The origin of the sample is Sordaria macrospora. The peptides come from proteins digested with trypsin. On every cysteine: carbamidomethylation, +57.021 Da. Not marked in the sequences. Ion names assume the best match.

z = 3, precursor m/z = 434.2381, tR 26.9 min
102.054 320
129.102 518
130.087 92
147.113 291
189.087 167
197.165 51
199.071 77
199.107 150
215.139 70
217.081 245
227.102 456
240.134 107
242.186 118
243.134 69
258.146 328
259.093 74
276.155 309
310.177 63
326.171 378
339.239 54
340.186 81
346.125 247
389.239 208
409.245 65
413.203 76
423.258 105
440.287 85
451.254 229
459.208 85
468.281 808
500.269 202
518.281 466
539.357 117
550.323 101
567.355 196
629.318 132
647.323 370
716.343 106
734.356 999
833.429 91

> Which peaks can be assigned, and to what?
{"147.113": "y1 +K", "276.155": "y2 +E", "389.239": "y3 +I", "518.281": "y4 +E", "647.323": "y5 +E", "734.356": "y6 +S", "833.429": "y7 +V", "242.186": "b2 +KL", "339.239": "b3 +P", "468.281": "b4 +E", "567.355": "b5 +V", "129.102": "y1-18", "130.087": "y1-17", "258.146": "y2-18", "500.269": "y4-18", "629.318": "y5-18", "716.343": "y6-18", "451.254": "b4-17", "550.323": "b5-17", "440.287": "a4", "539.357": "a5", "189.087": "internal SE-28", "199.071": "internal SE-18", "199.107": "internal PE-28", "215.139": "internal EI-28", "217.081": "internal SE", "227.102": "internal PE", "243.134": "internal EI", "259.093": "internal EE", "326.171": "internal PEV", "340.186": "internal LPE", "346.125": "internal SEE", "413.203": "internal PEVS", "459.208": "internal SEEI", "102.054": "Imm-E"}

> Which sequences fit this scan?
KLPEVSEEIEK [99%]

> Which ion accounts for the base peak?
The ion y6 accounts for m/z 734.356: the last 6 residues (SEEIEK), charge 1+.

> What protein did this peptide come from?
uS12 prolyl 3,4-dihydroxylase (SMACR_00456, A0A8S8ZSL8), residues 388 to 398.